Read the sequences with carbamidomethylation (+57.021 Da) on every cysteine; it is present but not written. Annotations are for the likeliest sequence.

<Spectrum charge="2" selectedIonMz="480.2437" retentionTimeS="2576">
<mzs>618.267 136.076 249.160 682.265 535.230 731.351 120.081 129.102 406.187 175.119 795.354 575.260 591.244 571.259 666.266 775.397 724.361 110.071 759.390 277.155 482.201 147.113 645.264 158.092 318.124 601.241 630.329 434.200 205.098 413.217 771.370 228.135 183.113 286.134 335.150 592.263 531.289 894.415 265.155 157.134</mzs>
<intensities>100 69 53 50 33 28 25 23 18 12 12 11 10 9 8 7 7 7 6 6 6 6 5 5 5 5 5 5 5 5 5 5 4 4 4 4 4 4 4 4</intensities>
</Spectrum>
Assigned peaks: 175.119: y1; 531.289: y5; 759.390: y7; 158.092: y1-NH3
Putative IDs:
1. AEDIDAVAR [0.90]
Molecular formula: C39H66N12O16; Theoretical neutral mass: 958.4720 Da; Mass error: +0.9 ppm; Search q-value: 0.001; Residues whose order the peaks leave open: A1-E2, D3-I4, D5-A8

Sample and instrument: Conditions of this sample: organism: Cuerna striata; material: spermatostyles (pooled from several males); extract: SDS-PAGE gel slice, in-gel tryptic digest; fraction: gel slice 3. Cleaved with trypsin. Mass spectrometer: Orbitrap Fusion Lumos.